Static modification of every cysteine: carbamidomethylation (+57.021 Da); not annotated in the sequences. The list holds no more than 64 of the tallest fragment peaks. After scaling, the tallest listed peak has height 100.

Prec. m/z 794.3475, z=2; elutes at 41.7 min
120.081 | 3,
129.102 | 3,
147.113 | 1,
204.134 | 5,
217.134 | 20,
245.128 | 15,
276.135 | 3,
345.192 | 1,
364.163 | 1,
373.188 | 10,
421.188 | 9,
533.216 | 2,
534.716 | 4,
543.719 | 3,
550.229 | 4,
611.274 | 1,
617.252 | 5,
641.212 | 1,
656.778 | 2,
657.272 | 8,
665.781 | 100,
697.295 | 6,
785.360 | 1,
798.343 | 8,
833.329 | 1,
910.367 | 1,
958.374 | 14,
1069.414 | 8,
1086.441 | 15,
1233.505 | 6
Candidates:
* EKPFQCTFEGCGK, probability 0.99
Mods: only the fixed ones
Molecular formula: C68H102N18O22S2
Monoisotopic mass: 1586.6857 Da
Precursor mass error: -3.3 ppm
Share of listed intensity explained: 97%
Bonds covered: 11 of 12
Measured neutral mass: 1586.680 Da
Residues the ladder does not order: E1-K2
What each peak is: 120.081: imm(F), 129.102: y1-H2O, 147.113: y1, 204.134: y2, 217.134: internal PF-CO, 245.128: internal PF, 276.135: internal FQ, 364.163: y3, 373.188: internal PFQ, 421.188: y4, 533.216: internal PFQC, 534.716: y9-H2O(2+), 543.719: y9(2+), 550.229: y5, 617.252: y10(2+), 656.778: y11-H2O(2+), 657.272: y11-NH3(2+), 665.781: y11(2+), 697.295: y6, 798.343: y7, 958.374: y8, 1069.414: y9-NH3, 1086.441: y9, 1233.505: y10

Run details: The specimen is from Homo sapiens. His10-SUMO-2 conjugates purified in one step under denaturing conditions, digested, and analysed by label-free LC-MS/MS on a Q Exactive. Acquired with HCD fragmentation.